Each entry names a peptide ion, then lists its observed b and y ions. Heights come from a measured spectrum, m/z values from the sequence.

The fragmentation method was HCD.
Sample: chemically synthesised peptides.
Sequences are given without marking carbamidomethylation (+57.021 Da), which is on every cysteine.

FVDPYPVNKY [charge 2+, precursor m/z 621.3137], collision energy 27
182.081 [4] y1+
247.144 [46] b2+
310.176 [8] y2+
310.674 [2] y5++
362.171 [50] b3+
392.205 [5] y6++
424.219 [12] y3+
440.732 [18] y7++
459.224 [4] b4+
498.245 [21] y8++
523.287 [3] y4+
620.340 [87] y5+
622.287 [6] b5+
783.404 [14] y6+
818.408 [4] b7+
880.456 [100] y7+
932.451 [3] b8+
995.483 [88] y8+
1094.552 [5] y9+

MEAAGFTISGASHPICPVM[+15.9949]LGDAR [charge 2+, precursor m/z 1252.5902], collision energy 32
175.119 [14] y1+
246.156 [100] y2+
261.090 [12] b2+
332.127 [20] b3+
361.183 [3] y3+
403.165 [6] b4+
418.204 [11] y4+
460.186 [5] b5+
531.289 [8] y5+
607.254 [9] b6+
678.324 [6] y6+
708.302 [9] b7+
777.392 [3] y7+
798.885 [3] y15++
821.386 [3] b8+
842.401 [5] y16++
874.445 [20] y8+
949.467 [3] y18++
1034.476 [17] y9+
1036.477 [9] b11+
1122.549 [3] y22++
1244.613 [75] y11+
1260.568 [20] b13+
1381.672 [9] y12+
1468.703 [8] y13+
1470.705 [11] b15+
1596.762 [6] y15+
1630.735 [3] b16+
1683.794 [6] y16+
1897.926 [3] y18+

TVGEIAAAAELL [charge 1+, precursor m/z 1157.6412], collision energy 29
132.102 [3] y1+
201.123 [13] b2+
245.186 [6] y2+
258.145 [6] b3+
374.229 [4] y3+
387.187 [50] b4+
445.266 [3] y4+
500.271 [34] b5+
516.303 [3] y5+
571.309 [47] b6+
587.340 [7] y6+
642.346 [74] b7+
658.377 [7] y7+
713.383 [100] b8+
784.420 [71] b9+
913.463 [78] b10+
1026.547 [26] b11+

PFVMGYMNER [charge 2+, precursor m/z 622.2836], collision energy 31
175.119 [10] y1+
245.128 [95] b2+
304.162 [2] y2+
344.197 [38] b3+
418.204 [3] y3+
450.689 [1] y7++
475.237 [3] b4+
549.245 [8] y4+
712.308 [11] y5+
769.330 [67] y6+
900.370 [100] y7+
999.439 [93] y8+
1146.507 [34] y9+

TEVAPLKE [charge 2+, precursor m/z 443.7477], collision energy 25
148.060 [5] y1+
231.098 [100] b2+
243.650 [2] y4++
276.155 [15] y2+
328.703 [1] y6++
330.166 [24] b3+
370.221 [1] b7++
389.239 [2] y3+
393.224 [4] y7++
401.203 [7] b4+
486.292 [61] y4+
498.256 [1] b5+
557.329 [56] y5+
611.340 [2] b6+
656.398 [96] y6+
785.440 [7] y7+

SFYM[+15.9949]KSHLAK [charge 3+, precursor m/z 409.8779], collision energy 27
147.113 [12] y1+
218.150 [12] y2+
234.650 [1] y4++
235.108 [19] b2+
278.166 [1] y5++
331.234 [7] y3+
342.214 [4] y6++
398.171 [2] b3+
415.731 [24] y7++
449.200 [2] b7++
468.293 [4] y4+
497.263 [100] y8++
505.742 [1] b8++
541.260 [1] b9++
555.325 [14] y5+
570.797 [13] y9++
683.420 [22] y6+
830.455 [3] y7+

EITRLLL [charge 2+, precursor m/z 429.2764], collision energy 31
132.102 [45] y1+
245.186 [17] y2+
500.283 [12] b4+
514.371 [9] y4+
613.367 [16] b5+
615.419 [100] y5+
726.451 [8] b6+

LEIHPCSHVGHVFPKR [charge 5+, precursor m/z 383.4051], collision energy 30
175.119 [35] y1+
200.637 [10] y3++
216.139 [2] y5+++
243.134 [13] b2+
247.142 [2] b4++
274.171 [8] y4++
303.214 [7] y2+
392.235 [7] y6++
400.267 [100] y3+
420.746 [9] y7++
470.280 [7] y8++
474.247 [28] y12+++
493.277 [5] b4+
519.933 [2] y13+++
538.809 [7] y9++
547.335 [45] y4+
582.325 [7] y10++
634.304 [1] b11++
646.404 [21] y5+
662.341 [11] y11++
710.867 [8] y12++
783.462 [2] y6+
840.484 [14] y7+
939.552 [4] y8+

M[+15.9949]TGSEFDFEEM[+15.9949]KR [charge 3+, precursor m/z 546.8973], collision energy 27
175.119 [3] y1+
225.628 [2] y3++
249.090 [21] b2+
290.150 [2] y4++
303.214 [2] y2+
354.671 [3] y5++
428.205 [30] y6++
450.249 [4] y3+
485.719 [16] y7++
522.186 [2] b5+
559.253 [45] y8++
579.292 [10] y4+
623.774 [18] y9++
667.290 [28] y10++
695.801 [100] y11++
708.334 [10] y5+
746.325 [30] y12++
784.282 [4] b7+
855.403 [7] y6+
970.430 [6] y7+
1117.498 [2] y8+

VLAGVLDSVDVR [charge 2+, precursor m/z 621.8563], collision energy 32
175.119 [12] y1+
213.160 [86] b2+
274.187 [95] y2+
284.197 [11] b3+
341.218 [35] b4+
389.214 [6] y3+
402.217 [2] y7++
440.287 [10] b5+
488.283 [4] y4+
575.315 [45] y5+
690.342 [56] y6+
803.426 [95] y7+
902.494 [14] y8+
959.516 [52] y9+
1030.553 [100] y10+
1143.637 [5] y11+

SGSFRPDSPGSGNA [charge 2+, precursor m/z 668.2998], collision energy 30
145.061 [12] b2+
204.098 [30] y2+
232.093 [6] b3+
261.119 [9] y3+
348.151 [7] y4+
417.691 [6] b8++
466.217 [9] b9++
494.728 [10] b10++
502.226 [49] y6+
535.262 [49] b5+
538.244 [29] b11++
566.755 [13] b12++
589.258 [7] y7+
623.776 [14] b13++
747.342 [49] b7+
801.337 [10] y9+
834.374 [100] b8+
988.448 [46] b10+
1075.480 [27] b11+
1132.502 [39] b12+

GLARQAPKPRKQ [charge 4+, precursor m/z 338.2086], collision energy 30
147.076 [3] y1+
171.113 [6] b2+
251.829 [1] y6+++
264.666 [13] y4++
275.171 [2] y2+
328.714 [2] y5++
370.228 [5] y9+++
377.240 [8] y6++
393.907 [100] y10+++
398.251 [2] b4+
412.759 [2] y7++
431.272 [2] y3+
431.602 [8] y11+++
526.310 [8] b5+
528.325 [98] y4+
597.347 [1] b6+
656.420 [8] y5+
753.473 [6] y6+